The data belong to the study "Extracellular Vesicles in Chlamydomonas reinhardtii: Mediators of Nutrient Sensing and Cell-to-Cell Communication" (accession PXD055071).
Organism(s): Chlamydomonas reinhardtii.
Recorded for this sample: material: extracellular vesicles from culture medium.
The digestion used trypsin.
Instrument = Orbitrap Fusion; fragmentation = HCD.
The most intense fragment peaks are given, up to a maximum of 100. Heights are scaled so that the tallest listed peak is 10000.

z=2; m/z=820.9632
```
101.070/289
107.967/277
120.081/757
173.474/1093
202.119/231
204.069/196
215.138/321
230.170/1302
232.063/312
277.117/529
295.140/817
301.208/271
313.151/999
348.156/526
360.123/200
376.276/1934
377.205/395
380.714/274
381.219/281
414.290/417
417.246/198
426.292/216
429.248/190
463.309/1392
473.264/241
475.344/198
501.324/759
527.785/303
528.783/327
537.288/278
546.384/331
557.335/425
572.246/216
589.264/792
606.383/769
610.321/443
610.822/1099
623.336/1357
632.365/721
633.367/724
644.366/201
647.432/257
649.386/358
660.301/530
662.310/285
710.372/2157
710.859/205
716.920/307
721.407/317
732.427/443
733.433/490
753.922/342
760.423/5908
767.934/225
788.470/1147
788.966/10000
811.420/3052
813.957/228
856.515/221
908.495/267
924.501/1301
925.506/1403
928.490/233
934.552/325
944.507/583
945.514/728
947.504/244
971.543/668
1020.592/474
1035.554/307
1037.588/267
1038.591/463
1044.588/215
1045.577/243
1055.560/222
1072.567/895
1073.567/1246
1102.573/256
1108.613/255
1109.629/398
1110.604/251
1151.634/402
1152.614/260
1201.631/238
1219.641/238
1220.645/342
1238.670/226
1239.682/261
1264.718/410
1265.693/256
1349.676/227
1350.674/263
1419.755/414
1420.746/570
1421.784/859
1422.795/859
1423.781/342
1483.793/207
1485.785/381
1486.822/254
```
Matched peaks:
- 376.276: y1+
- 475.344: y2+
- 606.383: y3+
- 721.407: y4+
- 1020.592: y7+
- 1151.634: y8+
- 1264.718: y9+
- 377.205: b1+
- 426.292: b2-CH4SO+
- 557.335: b3-CH4SO+
- 644.366: b4-CH4SO+
- 856.515: b6-CH4SO+
- 971.543: b7-CH4SO+
- 788.966: parent-CH4SO++
- 230.170: intact tag
Proposed sequence: (tmt)-M(ox)LMSIVDMVK(tmt)
Posterior probability: 90%
Mods: a TMT 6/10/11-plex tag on the N-terminus, oxidation on M1 and a TMT 6/10/11-plex tag on K10
Chemical formula: C66[13C]8H131N13[15N]2O19S3
Theoretical neutral mass: 1639.9117 Da
Precursor error: +0.1 ppm
Backbone bonds with an ion: 7 of 9
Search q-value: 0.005
Order taken from the database: S4-V6